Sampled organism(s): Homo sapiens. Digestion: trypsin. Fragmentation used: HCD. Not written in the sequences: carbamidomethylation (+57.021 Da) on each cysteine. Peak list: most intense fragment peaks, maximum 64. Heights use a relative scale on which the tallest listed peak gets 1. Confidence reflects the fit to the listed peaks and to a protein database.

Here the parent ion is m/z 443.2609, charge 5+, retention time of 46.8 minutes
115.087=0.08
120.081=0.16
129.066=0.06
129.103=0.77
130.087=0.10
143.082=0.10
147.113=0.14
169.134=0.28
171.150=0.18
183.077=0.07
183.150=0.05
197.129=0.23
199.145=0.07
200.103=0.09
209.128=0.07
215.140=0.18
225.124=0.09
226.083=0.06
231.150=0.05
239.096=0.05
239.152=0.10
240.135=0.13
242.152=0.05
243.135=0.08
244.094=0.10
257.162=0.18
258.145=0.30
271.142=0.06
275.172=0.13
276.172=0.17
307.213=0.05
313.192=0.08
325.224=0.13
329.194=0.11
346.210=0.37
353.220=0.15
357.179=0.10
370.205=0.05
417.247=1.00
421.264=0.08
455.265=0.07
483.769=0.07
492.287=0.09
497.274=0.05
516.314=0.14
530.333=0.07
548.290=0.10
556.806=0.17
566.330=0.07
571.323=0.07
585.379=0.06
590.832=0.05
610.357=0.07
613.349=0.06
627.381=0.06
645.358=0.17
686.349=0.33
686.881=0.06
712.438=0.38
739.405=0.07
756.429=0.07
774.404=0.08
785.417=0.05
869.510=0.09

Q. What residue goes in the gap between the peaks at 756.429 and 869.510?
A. The interval measures 113.081 and matches leucine or isoleucine (L/I), residue mass 113.084.

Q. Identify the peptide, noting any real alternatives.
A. KKELQELNELFKPVVAAQK (prob. 99%)

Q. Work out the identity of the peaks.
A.
- 147.113: y1+
- 275.172: y2+
- 346.210: y3+
- 417.247: y4+
- 209.128: y4++
- 516.314: y5+
- 712.438: y7+
- 129.103: b2++
- 627.381: b5+
- 756.429: b6+
- 869.510: b7+
- 492.287: b8++
- 556.806: b9++
- 613.349: b10++
- 686.881: b11++
- 566.330: b14+++
- 130.087: y1-NH3+
- 257.162: y2-H2O+
- 258.145: y2-NH3+
- 610.357: b5-NH3+
- 739.405: b6-NH3+
- 370.205: b6-NH3++
- 483.769: b8-NH3++
- 548.290: b9-NH3++
- 115.087: internal AA-CO
- 143.082: internal AA
- 169.134: internal PV-CO
- 171.150: internal VV-CO
- 197.129: internal PV
- 199.145: internal VV
- 200.103: internal AQ
- 215.140: internal EL-CO
- 225.124: internal EL-H2O
- 226.083: internal NE-H2O
- 242.152: internal LQ
- 243.135: internal EL
- 244.094: internal NE
- 271.142: internal AAQ
- 276.172: internal FK
- 325.224: internal KPV
- 357.179: internal ELN
- 120.081: imm F

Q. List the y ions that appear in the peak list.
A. y1, y2, y3, y4, y5 and y7.

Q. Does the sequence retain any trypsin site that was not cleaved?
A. 2 in total, after K1 and K2.